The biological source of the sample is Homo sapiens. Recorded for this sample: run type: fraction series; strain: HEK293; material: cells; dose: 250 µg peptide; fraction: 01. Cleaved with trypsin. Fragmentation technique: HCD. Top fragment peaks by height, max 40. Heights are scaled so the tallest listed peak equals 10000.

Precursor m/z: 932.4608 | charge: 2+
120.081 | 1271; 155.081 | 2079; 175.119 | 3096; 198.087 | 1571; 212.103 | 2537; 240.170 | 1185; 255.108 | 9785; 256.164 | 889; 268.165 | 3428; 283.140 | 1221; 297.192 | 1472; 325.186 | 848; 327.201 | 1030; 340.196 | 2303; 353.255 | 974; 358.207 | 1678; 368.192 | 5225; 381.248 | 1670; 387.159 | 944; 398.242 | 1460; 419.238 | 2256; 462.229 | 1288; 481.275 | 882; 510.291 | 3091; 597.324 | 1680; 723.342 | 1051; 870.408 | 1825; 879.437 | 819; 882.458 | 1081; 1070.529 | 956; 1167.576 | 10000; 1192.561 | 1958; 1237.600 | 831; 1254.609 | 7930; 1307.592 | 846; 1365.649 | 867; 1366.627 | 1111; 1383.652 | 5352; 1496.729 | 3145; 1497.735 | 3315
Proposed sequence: (carb)-GPGLLESPSIFNFTADR (near certain)
Mods: carbamylation on the N-terminus
Molecular formula: C83H126N22O27
Theoretical neutral mass: 1862.9163 Da
Precursor error: -4.9 ppm
Matched intensity: 78%
Protein's organism: Homo sapiens
Observed mass: 1862.907 Da
Fragment assignments: {"120.081": "imm F", "155.081": "PG internal", "175.119": "y(1)", "198.087": "b(2)", "255.108": "b(3)", "268.165": "PGL internal", "340.196": "a(4)", "368.192": "b(4)", "381.248": "PGLL internal", "462.229": "y(4)", "481.275": "b(5)", "510.291": "PGLLE internal", "597.324": "PGLLES internal", "723.342": "y(6)", "870.408": "y(7)", "882.458": "y(16)++", "1070.529": "y(9)", "1167.576": "y(10)", "1254.609": "y(11)", "1365.649": "y(12)-H2O", "1366.627": "y(12)-NH3", "1383.652": "y(12)", "1496.729": "y(13)", "1497.735": "y(13) M+1"}